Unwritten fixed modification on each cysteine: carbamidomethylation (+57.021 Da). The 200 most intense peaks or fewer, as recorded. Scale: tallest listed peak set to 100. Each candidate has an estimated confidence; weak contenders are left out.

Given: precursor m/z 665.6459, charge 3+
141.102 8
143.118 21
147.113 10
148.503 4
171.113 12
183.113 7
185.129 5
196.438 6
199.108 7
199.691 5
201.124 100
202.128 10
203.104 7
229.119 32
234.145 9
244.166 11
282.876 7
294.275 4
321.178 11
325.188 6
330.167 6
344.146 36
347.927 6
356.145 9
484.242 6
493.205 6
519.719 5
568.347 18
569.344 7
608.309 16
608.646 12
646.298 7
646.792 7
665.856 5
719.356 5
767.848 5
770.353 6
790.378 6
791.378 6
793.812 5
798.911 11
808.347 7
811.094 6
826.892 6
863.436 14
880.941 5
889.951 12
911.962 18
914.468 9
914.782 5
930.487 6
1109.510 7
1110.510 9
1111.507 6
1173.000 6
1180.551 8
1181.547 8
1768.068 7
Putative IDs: {"DLDLTEQACSHLQYSSK": "strong"}
Modified residues: only the fixed ones | Formula: C83H131N23O32S | Theoretical neutral mass: 1993.9051 Da | Explained intensity: 43% | Bonds covered: 8 of 16 | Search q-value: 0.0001 | Source protein: Envoplakin-like (LOC115575925, A0A671TZM8) | Position in protein: 369-385 | Residues whose order the peaks leave open: D1-L2, L4-Q7, C9-Q13
Fragment assignments: 147.113: y1, 201.124: a2, 202.128: a2 iso1, 229.119: b2, 234.145: y2, 321.178: y3, 330.167: int. DLT, 344.146: b3, 484.242: y4, 646.298: y11-NH3^2+, 1109.510: y9, 1110.510: y9 iso1, 1111.507: y9 iso2, 1180.551: y10, 1181.547: y10 iso1

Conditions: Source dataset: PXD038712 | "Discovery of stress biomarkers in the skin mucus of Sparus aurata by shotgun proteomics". Taxonomy: Sparus aurata. Sample conditions: material: skin mucus; treatment: hypoxia. The proteins had been digested by trypsin. The peptides were measured on Q Exactive.